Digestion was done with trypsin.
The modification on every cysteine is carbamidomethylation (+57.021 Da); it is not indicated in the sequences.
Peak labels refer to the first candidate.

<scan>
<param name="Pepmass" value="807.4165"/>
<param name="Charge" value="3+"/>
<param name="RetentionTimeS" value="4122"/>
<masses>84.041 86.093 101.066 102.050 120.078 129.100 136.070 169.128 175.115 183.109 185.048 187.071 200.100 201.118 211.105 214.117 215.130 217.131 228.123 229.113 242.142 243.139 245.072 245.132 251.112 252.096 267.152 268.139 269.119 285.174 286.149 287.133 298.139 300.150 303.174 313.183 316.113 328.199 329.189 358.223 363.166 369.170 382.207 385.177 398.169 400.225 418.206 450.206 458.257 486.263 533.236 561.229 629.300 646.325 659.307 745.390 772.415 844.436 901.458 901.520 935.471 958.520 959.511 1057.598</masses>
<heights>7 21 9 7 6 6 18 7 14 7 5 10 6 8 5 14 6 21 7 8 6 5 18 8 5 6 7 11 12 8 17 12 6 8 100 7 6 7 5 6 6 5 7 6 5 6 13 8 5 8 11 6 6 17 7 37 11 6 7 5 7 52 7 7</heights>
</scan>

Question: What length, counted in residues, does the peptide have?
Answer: It contains 22 residues.

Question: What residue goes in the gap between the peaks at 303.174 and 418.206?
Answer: The spacing comes out at 115.032. That corresponds to aspartate (D), residue mass 115.027.

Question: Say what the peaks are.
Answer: a1 86.093, y1 175.115, int. AD 187.071, int. AQ 200.100, int. VGG 214.117, a2 217.131, b2 245.132, y2-17 286.149, int. QSA 287.133, y2 303.174, int. VGGV 313.183, int. ADE 316.113, int. LQS 329.189, b3 358.223, int. AQY 363.166, int. LQSA 400.225, y3 418.206, int. SAQY 450.206, b4 486.263, y4 533.236, y5-17 629.300, y5 646.325, y6 745.390, b7 772.415, y7 844.436, y8 901.458, b8 935.471, y9 958.520, y9+i 959.511, y10 1057.598

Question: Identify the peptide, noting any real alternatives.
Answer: LMLQSAQYIADEVGGVVLDDQR
Certainty: very high, 99%